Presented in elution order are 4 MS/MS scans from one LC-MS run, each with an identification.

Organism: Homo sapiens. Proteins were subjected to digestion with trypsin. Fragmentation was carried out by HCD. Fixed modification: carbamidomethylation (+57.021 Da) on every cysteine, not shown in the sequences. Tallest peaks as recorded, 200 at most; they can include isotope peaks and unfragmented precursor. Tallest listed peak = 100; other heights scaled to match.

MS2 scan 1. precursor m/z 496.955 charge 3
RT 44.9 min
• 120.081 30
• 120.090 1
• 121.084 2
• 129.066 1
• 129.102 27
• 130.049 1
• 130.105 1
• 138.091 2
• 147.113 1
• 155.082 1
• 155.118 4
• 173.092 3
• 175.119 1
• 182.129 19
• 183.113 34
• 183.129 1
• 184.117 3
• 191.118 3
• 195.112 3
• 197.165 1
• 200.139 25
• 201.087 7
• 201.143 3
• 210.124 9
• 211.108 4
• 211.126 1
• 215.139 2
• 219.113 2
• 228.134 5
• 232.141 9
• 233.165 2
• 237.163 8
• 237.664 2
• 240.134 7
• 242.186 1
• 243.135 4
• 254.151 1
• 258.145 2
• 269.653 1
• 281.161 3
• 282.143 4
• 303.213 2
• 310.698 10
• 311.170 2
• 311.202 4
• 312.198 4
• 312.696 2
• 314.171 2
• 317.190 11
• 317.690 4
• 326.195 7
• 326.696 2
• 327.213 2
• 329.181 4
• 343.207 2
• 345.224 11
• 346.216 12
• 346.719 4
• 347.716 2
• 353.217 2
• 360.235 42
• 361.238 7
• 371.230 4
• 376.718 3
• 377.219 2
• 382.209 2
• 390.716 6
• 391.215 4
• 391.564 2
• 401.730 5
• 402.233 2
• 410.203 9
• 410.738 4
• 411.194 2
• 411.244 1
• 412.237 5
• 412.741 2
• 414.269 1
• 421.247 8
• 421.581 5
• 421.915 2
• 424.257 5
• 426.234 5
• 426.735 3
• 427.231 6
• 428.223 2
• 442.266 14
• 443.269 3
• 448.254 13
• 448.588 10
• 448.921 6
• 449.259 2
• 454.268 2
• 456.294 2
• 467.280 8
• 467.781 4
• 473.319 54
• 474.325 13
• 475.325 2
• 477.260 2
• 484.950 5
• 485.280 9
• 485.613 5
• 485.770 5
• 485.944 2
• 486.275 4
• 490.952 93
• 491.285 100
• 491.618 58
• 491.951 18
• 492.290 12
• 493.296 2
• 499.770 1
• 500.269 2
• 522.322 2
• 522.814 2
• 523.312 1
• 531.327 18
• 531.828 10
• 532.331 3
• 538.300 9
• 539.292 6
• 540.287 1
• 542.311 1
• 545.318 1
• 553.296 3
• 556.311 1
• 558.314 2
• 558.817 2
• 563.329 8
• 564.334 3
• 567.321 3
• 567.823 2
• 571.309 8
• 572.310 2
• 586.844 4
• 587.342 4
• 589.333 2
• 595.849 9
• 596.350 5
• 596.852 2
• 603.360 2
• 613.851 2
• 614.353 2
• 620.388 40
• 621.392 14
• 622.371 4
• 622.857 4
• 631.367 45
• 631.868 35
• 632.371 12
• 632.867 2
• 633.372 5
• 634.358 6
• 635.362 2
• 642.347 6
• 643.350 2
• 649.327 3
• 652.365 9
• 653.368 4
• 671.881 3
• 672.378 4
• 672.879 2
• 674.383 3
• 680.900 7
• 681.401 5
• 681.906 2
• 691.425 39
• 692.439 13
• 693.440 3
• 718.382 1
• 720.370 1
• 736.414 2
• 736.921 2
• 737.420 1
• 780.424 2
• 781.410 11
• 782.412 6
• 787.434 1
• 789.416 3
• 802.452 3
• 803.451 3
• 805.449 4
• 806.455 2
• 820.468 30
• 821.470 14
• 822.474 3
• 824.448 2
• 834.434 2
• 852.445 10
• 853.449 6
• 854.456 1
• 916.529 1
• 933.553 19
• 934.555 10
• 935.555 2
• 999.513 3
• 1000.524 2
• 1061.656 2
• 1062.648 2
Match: QVAEKLEAFLGRK [very high, 99%]
Calculated monoisotopic mass: 1487.8460 Da
Taxon: Homo sapiens
Residues the ladder does not order: none
Ions assigned: immonium F (120.081), immonium F isotope (121.084), y1-H2O (129.102), y1-H2O isotope (130.105), y1 (147.113), internal AE-CO (173.092), internal AF-CO (191.118), a2 (200.139), internal AE (201.087), a2 isotope (201.143), b2-H2O (210.124), b2-NH3 (211.108), b2-H2O isotope (211.126), internal LE-CO (215.139), internal AF (219.113), b2 (228.134), y4^2 (237.163), y4^2 isotope (237.664), internal EK-H2O (240.134), internal KL (242.186), internal LE (243.135), internal EK (258.145), b5-H2O^2 (269.653), b3-H2O (281.161), b3-NH3 (282.143), y2 (303.213), y5^2 (310.698), internal AEK-H2O (311.170), y5^2 isotope (311.202), internal LEA (314.171), b6-H2O^2 (326.195), b6-H2O^2 isotope (326.696), internal LGR (327.213), internal AEK (329.181), y3-NH3 (343.207), y6^2 (346.216), y6^2 isotope (346.719), internal EKL-H2O (353.217), y3 (360.235), y3 isotope (361.238), internal EKL (371.230), b7-H2O^2 (390.716), b7-H2O^2 isotope (391.215), y7-H2O^2 (401.730), y7-H2O^2 isotope (402.233), b4-H2O (410.203), y7^2 (410.738), y7^2 isotope (411.244), y11^3 (421.247), y11^3 isotope (421.581), y11^3 2nd isotope (421.915), b8-H2O^2 (426.234), b8-H2O^2 isotope (426.735), internal AEKL (442.266), internal AEKL isotope (443.269), y12^3 (454.268), y4-NH3 (456.294), y8^2 (467.280), y8^2 isotope (467.781), y4 (473.319), y4 isotope (474.325), y4 2nd isotope (475.325), parent-H2O^3 (490.952), parent-NH3^3 (491.285), parent-NH3^3 isotope (491.618), parent-NH3^3 2nd isotope (491.951), b9-H2O^2 (499.770), internal EKLE (500.269), y9-H2O^2 (522.322), y9-NH3^2 (522.814), y9-NH3^2 isotope (523.312), y9^2 (531.327), y9^2 isotope (531.828), y9^2 2nd isotope (532.331), b5-H2O (538.300), b5 (556.311), y10-H2O^2 (586.844), y10-H2O^2 isotope (587.342), y10^2 (595.849), y10^2 isotope (596.350), y10^2 2nd isotope (596.852), y5-NH3 (603.360), y5 (620.388), y5 isotope (621.392), y11-NH3^2 (622.857), y11^2 (631.367), y11^2 isotope (631.868), y11^2 2nd isotope (632.371), y11^2 3rd isotope (632.867), b6-NH3 (652.365), b6-NH3 isotope (653.368), b12^2 (671.881), b12^2 isotope (672.378), b12^2 2nd isotope (672.879), y12^2 (680.900), y12^2 isotope (681.401), y12^2 2nd isotope (681.906), y6 (691.425), b7-H2O (780.424), b7-NH3 (781.410), b7-NH3 isotope (782.412), y7-H2O (802.452), y7-H2O isotope (803.451), y7 (820.468), y7 isotope (821.470), y7 2nd isotope (822.474), b8-NH3 (852.445), b8-NH3 isotope (853.449), b8-NH3 2nd isotope (854.456), y8-NH3 (916.529), y8 (933.553), y8 isotope (934.555), y8 2nd isotope (935.555), b9-NH3 (999.513), b9-NH3 isotope (1000.524), y9 (1061.656)

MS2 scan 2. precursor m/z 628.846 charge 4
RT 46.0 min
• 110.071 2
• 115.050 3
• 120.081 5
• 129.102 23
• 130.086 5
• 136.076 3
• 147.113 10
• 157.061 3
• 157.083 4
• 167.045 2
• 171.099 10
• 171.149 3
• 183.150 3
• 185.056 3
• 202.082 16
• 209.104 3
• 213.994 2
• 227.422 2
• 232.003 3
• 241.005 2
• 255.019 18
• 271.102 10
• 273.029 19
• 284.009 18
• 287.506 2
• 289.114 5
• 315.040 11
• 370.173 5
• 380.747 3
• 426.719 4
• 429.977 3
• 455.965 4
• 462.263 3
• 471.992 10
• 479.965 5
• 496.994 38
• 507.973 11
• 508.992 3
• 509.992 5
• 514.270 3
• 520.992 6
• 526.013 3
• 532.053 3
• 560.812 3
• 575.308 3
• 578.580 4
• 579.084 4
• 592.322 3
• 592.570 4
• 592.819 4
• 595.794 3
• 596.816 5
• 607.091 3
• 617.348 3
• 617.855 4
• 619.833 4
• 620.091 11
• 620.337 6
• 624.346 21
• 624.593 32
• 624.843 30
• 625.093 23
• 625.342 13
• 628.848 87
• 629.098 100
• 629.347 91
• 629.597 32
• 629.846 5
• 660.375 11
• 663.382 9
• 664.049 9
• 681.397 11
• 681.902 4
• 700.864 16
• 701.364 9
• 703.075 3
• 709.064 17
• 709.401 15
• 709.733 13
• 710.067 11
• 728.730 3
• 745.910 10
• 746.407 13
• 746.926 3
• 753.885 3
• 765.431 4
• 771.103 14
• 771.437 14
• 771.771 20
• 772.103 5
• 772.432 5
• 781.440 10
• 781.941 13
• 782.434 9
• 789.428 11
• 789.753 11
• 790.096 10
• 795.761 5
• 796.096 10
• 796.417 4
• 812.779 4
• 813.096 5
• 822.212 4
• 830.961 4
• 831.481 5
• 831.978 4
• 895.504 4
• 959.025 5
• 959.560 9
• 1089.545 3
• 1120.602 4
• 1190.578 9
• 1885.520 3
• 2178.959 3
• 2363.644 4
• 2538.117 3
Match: SNSVHAKQVAEKLEAFLGRKGDK [very high, 99%]
Calculated monoisotopic mass: 2511.3558 Da
Taxon: Homo sapiens
Residues the ladder does not order: A6-Q8, E14-L17, G18-D22
Ions assigned: immonium H (110.071), immonium F (120.081), y1-H2O (129.102), y1-NH3 (130.086), y1 (147.113), b2-NH3 (185.056), b2 (202.082), b3-H2O (271.102), b3 (289.114), b4-H2O (370.173), b8^2 (426.719), y10^2 (560.812), y21^4 (578.580), y22^4 (607.091), y11^2 (617.348), y11^2 isotope (617.855), parent-H2O^4 (624.346), parent-NH3^4 (624.593), parent-NH3^4 isotope (624.843), parent-NH3^4 2nd isotope (625.093), parent-NH3^4 3rd isotope (625.342), parent^4 (628.848), parent^4 isotope (629.098), parent^4 2nd isotope (629.347), parent^4 3rd isotope (629.597), y6 (660.375), y18^3 (663.382), y12^2 (681.397), y12^2 isotope (681.902), y19^3 (709.064), y19^3 isotope (709.401), y19^3 2nd isotope (709.733), y19^3 3rd isotope (710.067), y13^2 (745.910), y13^2 isotope (746.407), y21^3 (771.103), y21^3 isotope (771.437), y21^3 2nd isotope (771.771), y21^3 3rd isotope (772.103), y14^2 (781.440), y14^2 isotope (781.941), b22^3 (789.428), y15^2 (830.961), y10 (1120.602)

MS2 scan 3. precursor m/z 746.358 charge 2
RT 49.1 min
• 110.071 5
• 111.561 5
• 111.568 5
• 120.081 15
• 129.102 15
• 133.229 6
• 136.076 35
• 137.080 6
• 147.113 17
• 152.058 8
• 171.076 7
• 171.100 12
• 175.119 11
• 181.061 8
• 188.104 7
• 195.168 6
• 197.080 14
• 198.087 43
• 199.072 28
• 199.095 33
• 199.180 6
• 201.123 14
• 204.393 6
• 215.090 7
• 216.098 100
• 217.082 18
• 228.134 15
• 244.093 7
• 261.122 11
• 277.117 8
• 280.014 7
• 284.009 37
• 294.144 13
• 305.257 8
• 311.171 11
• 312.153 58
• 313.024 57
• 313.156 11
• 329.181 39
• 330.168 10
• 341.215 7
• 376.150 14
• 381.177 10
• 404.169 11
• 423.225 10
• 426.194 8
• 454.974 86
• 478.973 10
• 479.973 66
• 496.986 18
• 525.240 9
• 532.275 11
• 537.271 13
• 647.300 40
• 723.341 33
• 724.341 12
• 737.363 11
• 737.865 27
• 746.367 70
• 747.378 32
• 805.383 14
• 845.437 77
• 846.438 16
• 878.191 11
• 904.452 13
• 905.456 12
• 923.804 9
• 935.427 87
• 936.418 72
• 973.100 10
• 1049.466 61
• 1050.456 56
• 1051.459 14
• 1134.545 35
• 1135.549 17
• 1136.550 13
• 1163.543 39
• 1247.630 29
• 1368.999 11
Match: QSIIN[+0.9840]PDWNFEK [very high, 99%]
Calculated monoisotopic mass: 1490.7042 Da
Taxon: Homo sapiens
Residues the ladder does not order: Q1-S2, P6-D7, F10-E11
Ions assigned: immonium F (120.081), y1-H2O (129.102), y1 (147.113), a2 (188.104), b2-H2O (198.087), b2-NH3 (199.072), b2 (216.098), b3-H2O (311.171), b3-NH3 (312.153), b3-NH3 isotope (313.156), b3 (329.181), y3 (423.225), y4 (537.271), y5 (723.341), y5 isotope (724.341), parent-H2O^2 (737.363), y7 (935.427), y8 (1050.456), y8 isotope (1051.459), y9 (1163.543)

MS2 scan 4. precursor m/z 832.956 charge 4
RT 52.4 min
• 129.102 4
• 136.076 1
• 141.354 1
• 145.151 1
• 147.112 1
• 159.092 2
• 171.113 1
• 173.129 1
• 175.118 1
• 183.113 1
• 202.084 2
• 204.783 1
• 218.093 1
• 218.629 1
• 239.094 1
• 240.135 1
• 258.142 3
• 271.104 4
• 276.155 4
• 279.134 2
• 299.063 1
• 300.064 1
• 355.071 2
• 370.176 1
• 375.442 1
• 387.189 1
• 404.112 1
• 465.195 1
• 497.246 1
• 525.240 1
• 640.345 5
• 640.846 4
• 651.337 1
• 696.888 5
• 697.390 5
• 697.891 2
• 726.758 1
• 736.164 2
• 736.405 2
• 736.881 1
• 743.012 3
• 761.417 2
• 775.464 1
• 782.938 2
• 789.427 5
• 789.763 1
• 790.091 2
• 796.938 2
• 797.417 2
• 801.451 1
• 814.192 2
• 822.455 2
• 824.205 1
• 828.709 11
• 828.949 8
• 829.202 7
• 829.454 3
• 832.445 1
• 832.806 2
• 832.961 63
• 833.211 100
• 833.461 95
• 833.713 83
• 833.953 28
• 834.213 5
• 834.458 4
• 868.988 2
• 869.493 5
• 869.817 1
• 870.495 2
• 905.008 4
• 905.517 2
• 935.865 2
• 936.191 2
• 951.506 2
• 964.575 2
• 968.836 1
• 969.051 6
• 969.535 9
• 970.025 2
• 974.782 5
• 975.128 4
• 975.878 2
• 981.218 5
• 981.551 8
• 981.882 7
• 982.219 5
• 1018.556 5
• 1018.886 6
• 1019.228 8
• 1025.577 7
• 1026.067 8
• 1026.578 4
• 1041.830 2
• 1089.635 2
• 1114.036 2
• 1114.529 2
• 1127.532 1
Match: SNSVHAKQVAEKLEAFLGRKGDKLAFVEEK [high, 90%]
Calculated monoisotopic mass: 3327.7939 Da
Taxon: Homo sapiens
Residues the ladder does not order: S1-N2, S3-V4, A6-V9, A10-E11, F16-D22, K23-L24, F26-E28
Ions assigned: y1-H2O (129.102), y1 (147.112), internal VA (171.113), b2 (202.084), y2-H2O (258.142), b3-H2O (271.104), y2 (276.155), b4-H2O (370.176), y3-H2O (387.189), a5 (497.246), b5 (525.240), b12^2 (640.345), b12^2 isotope (640.846), y5 (651.337), b13^2 (696.888), b13^2 isotope (697.390), b13^2 2nd isotope (697.891), y19^3 (726.758), b14^2 (761.417), b22^3 (789.427), b22^3 isotope (789.763), b22^3 2nd isotope (790.091), b15^2 (796.938), parent-NH3^4 (828.709), parent^4 (832.961), parent^4 isotope (833.211), parent^4 2nd isotope (833.461), parent^4 3rd isotope (833.713), y15^2 (868.988), y15^2 isotope (869.493), b24^3 (869.817), b9 (951.506), y17^2 (969.051), y26^3 (981.218), y26^3 isotope (981.551), y26^3 2nd isotope (981.882), y26^3 3rd isotope (982.219), b28^3 (1018.556), b28^3 isotope (1018.886), b28^3 2nd isotope (1019.228), y18^2 (1025.577), y19^2 (1089.635)